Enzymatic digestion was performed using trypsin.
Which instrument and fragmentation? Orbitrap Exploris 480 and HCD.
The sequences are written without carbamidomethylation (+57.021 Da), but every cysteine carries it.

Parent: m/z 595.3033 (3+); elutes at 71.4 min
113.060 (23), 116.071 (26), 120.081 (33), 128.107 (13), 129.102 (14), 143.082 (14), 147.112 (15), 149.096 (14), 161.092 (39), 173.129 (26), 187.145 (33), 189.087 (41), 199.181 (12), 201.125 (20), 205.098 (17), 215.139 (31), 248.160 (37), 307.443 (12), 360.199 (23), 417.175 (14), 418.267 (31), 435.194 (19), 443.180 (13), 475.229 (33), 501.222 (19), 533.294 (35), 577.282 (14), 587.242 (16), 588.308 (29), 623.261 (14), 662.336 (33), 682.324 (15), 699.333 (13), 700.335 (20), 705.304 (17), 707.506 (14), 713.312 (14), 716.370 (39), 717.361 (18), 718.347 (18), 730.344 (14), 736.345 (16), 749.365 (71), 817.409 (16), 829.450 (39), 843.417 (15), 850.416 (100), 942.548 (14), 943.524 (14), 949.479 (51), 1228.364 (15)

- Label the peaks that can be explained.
  m/z 147.112: y1 +K
m/z 248.160: y2 +T
m/z 418.267: y4 +GI
m/z 533.294: y5 +D
m/z 662.336: y6 +E
m/z 749.365: y7 +S
m/z 850.416: y8 +T
m/z 949.479: y9 +V
m/z 189.087: b2 +ST
m/z 623.261: b6
m/z 736.345: b7 +L
m/z 129.102: y1-18
m/z 116.071: y2-17^2
m/z 201.125: y4-17^2
m/z 718.347: b7-18
m/z 817.409: b8-18
m/z 161.092: a2
m/z 187.145: internal TL-28
m/z 205.098: internal GF
m/z 215.139: internal TL
m/z 120.081: Imm-F

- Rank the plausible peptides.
  STGFETLVVTSEDGITK
Match confidence: 99%

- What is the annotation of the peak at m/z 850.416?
  m/z 850.416 is y8: the last 8 residues (TSEDGITK), charge 1+.

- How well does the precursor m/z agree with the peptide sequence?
  Using the theoretical m/z of 595.3035, one obtains an error of -0.4 ppm.

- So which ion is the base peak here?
  m/z 850.416 is identified as y8, representing the last 8 residues (TSEDGITK), charge 1+.